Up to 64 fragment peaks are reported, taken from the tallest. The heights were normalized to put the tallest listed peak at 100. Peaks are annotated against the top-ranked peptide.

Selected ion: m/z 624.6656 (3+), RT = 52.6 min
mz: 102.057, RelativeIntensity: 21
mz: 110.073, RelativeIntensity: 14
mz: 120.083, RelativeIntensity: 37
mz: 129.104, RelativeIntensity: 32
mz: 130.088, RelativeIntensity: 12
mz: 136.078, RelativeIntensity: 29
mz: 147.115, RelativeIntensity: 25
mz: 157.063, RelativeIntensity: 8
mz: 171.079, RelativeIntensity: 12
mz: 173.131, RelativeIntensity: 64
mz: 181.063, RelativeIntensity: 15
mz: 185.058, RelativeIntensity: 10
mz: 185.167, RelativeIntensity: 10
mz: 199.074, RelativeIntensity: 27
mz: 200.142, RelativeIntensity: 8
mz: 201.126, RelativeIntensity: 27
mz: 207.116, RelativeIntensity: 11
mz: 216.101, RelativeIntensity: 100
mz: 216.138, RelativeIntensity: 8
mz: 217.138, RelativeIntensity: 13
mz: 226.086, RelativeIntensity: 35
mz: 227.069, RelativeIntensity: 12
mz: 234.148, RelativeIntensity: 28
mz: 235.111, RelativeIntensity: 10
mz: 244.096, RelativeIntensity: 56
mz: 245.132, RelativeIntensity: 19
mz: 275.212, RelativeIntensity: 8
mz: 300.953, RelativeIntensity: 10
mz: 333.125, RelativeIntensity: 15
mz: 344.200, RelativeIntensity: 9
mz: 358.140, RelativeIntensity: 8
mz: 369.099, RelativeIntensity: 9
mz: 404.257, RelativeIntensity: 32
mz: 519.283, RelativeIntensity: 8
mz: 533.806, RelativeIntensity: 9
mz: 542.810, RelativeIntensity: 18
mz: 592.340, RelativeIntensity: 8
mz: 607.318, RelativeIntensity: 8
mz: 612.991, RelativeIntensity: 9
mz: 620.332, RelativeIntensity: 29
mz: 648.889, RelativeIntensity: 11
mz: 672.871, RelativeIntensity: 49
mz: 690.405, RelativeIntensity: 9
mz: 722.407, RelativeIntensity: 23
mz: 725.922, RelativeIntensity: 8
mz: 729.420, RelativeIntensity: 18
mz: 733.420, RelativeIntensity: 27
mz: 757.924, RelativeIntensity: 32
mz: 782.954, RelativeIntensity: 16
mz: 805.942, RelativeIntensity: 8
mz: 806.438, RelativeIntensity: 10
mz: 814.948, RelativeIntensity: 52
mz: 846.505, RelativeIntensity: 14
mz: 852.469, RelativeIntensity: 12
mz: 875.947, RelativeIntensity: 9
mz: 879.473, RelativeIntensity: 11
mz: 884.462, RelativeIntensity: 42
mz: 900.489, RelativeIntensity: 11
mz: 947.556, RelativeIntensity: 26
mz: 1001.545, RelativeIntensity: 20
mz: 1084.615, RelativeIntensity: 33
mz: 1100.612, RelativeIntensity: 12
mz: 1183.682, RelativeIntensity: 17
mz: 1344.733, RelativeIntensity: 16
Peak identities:
mz,ion
102.057,immonium E
110.073,immonium H
129.104,y1-H2O
130.088,y1-NH3
147.115,y1
173.131,internal LS-CO
201.126,internal LS
216.101,a2
216.138,y2-H2O
226.086,b2-H2O
227.069,b2-NH3
234.148,y2
244.096,b2
333.125,internal NAM[Oxidation]
358.140,b3
404.257,y4
519.283,y5
533.806,y10-H2O++
542.810,y10++
592.340,y11++
620.332,y6
648.889,y12++
690.405,y13-CH4SO++
722.407,y13++
725.922,y14-CH4SO++
733.420,y7
757.924,y14++
782.954,y15-CH4SO++
805.942,y15-H2O++
806.438,y15-NH3++
814.948,y15++
846.505,y8
879.473,y16++
947.556,y9
1084.615,y10
1183.682,y11
Candidate peptides: {"NENAM[Oxidation]IVHTLITDGLSK": "99%"}
Formula: C79H134N22O28S; Monoisotopic mass: 1870.9459 Da; Explained intensity: 66%; Bond coverage: 15 of 16; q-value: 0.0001; From protein: Putative pyruvate, phosphate dikinase regulatory protein (RAK27_04905, A0AAW9K6T9); Protein's organism: Carnobacterium maltaromaticum; Observed mass: 1870.975 Da; Order not fixed by the main ion series: G14-L15

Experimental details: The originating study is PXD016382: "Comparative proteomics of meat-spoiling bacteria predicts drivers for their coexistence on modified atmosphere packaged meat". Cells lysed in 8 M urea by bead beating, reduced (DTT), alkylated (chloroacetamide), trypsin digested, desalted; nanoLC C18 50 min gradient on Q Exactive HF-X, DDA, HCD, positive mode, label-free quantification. The sample: material: bacterial cells; medium: meat simulation medium; time: exponential growth phase. Proteins were cut into peptides with trypsin. Fragmentation was carried out by HCD, with Q Exactive HF-X as the instrument.